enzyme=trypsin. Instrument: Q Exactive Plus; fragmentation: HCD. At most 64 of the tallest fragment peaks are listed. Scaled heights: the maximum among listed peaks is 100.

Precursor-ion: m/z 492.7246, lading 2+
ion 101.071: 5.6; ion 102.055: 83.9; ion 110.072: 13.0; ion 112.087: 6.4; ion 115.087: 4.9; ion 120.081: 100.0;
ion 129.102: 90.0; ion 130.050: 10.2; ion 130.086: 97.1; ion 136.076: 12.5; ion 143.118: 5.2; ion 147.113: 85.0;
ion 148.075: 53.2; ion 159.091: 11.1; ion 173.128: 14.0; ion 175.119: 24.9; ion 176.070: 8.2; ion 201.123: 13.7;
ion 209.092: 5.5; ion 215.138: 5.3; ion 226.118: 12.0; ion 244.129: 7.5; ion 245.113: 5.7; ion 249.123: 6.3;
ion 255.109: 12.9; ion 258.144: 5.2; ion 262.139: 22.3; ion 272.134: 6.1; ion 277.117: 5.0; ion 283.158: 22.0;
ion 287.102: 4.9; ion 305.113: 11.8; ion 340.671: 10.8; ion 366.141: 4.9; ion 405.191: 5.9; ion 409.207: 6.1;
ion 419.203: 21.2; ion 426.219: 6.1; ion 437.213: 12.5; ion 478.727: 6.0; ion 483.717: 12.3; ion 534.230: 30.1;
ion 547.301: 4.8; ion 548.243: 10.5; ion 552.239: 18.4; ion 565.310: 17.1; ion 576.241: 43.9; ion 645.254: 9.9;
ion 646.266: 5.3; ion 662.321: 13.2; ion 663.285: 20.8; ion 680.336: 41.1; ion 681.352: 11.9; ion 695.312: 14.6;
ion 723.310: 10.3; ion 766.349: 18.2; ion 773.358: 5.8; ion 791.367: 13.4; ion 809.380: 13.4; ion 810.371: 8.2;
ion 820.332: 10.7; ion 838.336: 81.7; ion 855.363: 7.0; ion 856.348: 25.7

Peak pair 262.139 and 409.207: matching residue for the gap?
The residue mass of phenylalanine (F) is 147.068, which matches the gap of 147.068.

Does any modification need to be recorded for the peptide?
Yes, this peptide carries formylation on the N-terminus.

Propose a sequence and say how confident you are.
[Formyl]-FEDRFDK
Estimated confidence: highly likely
Close rivals: none

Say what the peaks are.
102.055: imm(E)
112.087: imm(R-NH3)
120.081: imm(F)
129.102: y1-H2O
130.086: y1-NH3
147.113: y1
148.075: a1
176.070: b1
244.129: y2-H2O
245.113: y2-NH3
262.139: y2
272.134: int(DR)
277.117: a2
283.158: y4²⁺
287.102: b2-H2O
305.113: b2
340.671: y5²⁺
405.191: y6²⁺
409.207: y3
419.203: int(DRF)
483.717: parent-H2O²⁺
534.230: int(DRFD)
547.301: y4-H2O
548.243: a4
565.310: y4
576.241: b4
662.321: y5-H2O
680.336: y5
695.312: a5
723.310: b5
791.367: y6-H2O
809.380: y6
820.332: b6-H2O
838.336: b6

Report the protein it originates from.
Transmembrane 9 superfamily member 3 (TM9SF3, Q9HD45), residues 204 to 210.

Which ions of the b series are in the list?
b1, b2, b4, b5 and b6.